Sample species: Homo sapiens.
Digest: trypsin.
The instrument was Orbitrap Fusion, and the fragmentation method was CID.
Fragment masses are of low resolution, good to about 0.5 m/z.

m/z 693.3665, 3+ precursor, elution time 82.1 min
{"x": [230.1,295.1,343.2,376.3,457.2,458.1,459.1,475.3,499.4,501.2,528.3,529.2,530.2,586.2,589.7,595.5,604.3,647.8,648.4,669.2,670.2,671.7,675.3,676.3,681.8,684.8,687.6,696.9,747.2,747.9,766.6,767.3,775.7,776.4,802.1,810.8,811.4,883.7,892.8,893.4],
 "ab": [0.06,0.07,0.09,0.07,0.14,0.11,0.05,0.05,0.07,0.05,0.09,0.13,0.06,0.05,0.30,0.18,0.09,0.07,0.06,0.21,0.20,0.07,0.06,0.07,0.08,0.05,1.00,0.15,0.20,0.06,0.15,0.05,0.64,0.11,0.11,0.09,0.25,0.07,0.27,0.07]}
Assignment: FFYAGTPPAGLAADSHVK[TMT6plex]
Probability correct: 90%
Mods: a TMT 6/10/11-plex tag on K18
Chemical formula: C95[13C]4H145N22[15N]O26
Theoretical neutral mass: 2077.0836 Da
Intensity explained: 63%
Bond coverage: 8 of 17
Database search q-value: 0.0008
Protein match: Endonuclease domain-containing 1 protein (ENDOD1, O94919)
Location: 37-54
Taxon: Homo sapiens
Order not shown by the fragments: P8-H16
Fragment assignments:
y1	376.3
y2	475.3
y11^2	647.8
y12^2	696.9
y13^2	747.2
y14^2	775.7
y15^2	811.4
y16^2	892.8
y16^3	595.5
b2	295.1
b4	529.2
b5	586.2
y2-H2O	457.2
b6-H2O	669.2
a4	501.2
y15-H2O^2 or b16^2	802.1
precursor-H2O^3	687.6